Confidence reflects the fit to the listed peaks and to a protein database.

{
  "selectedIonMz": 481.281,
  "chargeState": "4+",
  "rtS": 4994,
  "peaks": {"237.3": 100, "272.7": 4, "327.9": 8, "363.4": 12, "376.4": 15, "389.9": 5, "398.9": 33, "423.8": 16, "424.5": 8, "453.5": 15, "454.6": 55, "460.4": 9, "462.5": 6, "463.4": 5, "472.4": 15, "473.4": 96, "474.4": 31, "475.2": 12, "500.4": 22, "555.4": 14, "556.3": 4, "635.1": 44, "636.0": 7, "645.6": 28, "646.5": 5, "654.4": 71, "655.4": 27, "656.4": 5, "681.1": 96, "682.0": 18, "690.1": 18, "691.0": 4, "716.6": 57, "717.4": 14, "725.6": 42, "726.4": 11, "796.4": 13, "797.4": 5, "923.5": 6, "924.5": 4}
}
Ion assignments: y1 376.4 | y2 473.4 | y2^2 237.3 | y3^2 272.7 | y8^2 500.4 | y11^2 635.1 | b3 555.4 | b7 923.5 | b7^2 462.5 | b12^2 690.1 | b13^2 725.6 | b7-H2O^2 453.5 | b11-H2O^2 645.6 | b12-H2O^2 681.1 | b13-H2O^2 716.6 | b4 or b11^2 654.4 | y2 13C 474.4 | b3 13C 556.3 | b7 13C 924.5
Suggested sequence: [TMT6plex]-VPEVPTAPATDAAPK[TMT6plex] (0.99)
Modifications: a TMT 6/10/11-plex tag on the N-terminus and a TMT 6/10/11-plex tag on K15
Explained intensity: 70%
Backbone bonds with an ion: 6 of 14
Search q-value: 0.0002
Protein: Septin-9 (SEPTIN9, Q9UHD8)
Location: 172-186
Protein's organism: Homo sapiens
Neutral mass: 1921.095 Da

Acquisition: Species: Homo sapiens. Recorded for this sample: material: GFP-trap pulldown from cultured cells; treatment: GFP-trap pull-down; method: TMT 10plex, high-pH fractionated, SPS-MS3, Proteome Discoverer result file. Digestion was done with trypsin. Fragmentation was done with CID. MS2 resolution: low (0.5 m/z tolerance).